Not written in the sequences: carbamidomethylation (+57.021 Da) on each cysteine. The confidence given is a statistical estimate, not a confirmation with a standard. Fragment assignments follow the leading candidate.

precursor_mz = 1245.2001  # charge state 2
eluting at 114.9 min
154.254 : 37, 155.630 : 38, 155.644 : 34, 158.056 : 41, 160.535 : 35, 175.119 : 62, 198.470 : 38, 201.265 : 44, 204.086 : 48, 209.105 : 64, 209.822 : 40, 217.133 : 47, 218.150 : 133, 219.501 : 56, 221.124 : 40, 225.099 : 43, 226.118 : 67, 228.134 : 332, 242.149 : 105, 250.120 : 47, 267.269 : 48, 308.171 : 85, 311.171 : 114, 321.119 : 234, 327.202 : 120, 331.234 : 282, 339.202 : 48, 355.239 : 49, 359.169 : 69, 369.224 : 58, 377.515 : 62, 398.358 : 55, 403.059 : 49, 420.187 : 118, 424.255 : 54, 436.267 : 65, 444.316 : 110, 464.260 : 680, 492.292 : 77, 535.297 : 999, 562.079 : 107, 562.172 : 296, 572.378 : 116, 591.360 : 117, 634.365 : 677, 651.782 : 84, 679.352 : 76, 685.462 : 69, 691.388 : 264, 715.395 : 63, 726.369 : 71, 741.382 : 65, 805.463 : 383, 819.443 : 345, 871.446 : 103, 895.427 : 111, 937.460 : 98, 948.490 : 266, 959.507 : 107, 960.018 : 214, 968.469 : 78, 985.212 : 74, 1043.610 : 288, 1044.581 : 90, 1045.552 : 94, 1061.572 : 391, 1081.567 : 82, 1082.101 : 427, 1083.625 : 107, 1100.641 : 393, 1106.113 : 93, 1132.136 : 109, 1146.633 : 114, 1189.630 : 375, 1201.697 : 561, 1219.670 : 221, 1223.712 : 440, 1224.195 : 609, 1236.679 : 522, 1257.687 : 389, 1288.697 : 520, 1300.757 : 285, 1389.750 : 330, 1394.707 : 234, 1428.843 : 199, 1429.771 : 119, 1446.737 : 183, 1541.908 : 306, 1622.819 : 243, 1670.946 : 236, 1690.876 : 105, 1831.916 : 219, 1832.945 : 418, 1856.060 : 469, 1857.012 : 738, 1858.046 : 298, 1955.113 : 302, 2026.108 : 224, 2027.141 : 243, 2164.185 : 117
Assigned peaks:
  535.30 b5
  464.26 b4
  634.37 b6
  1201.70 y11
  1236.68 prec-NH3^2+
  1288.70 b12
  1082.10 y20^2+
  1100.64 y10
  1061.57 b10
  1189.63 b11
  819.44 b8
  228.13 b2
  1389.75 b13
  1541.91 y14
  1955.11 y18
  1043.61 y9
  1300.76 y12
  331.23 y3
  948.49 b9
  691.39 b7
  1670.95 y15
  2026.11 y19
  1428.84 y13
  218.15 y2
  327.20 b3
  572.38 y5
  444.32 y4
  1083.63 y10-NH3
  959.51 b18^2+
  1690.88 b16
  242.15 internal LQ
  308.17 internal VHA
  359.17 internal PFN
  685.46 y6
  436.27 a4
  209.11 internal HA
Peptide call: (carb)-AIVHAVGQELQVTGPFNLQLIAK
Confidence: confident
Other candidates: none
Modified residues: carbamylation on the N-terminus
Precursor mass error: +2.2 ppm
Share of listed intensity explained: 53%
Bond coverage: 19 of 22
From protein: Multifunctional protein CAD (CAD, P27708)
Location: 1184-1206
Taxon: Homo sapiens
Measured neutral mass: 2488.386 Da

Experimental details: Taxon: Homo sapiens. Sample details: strain: NB4; material: cells; medium: RPMI-1640; method: label-free nanoLC-MS/MS, Q Exactive, Top10 HCD. Cleavage enzyme: trypsin. Fragmentation was done with HCD.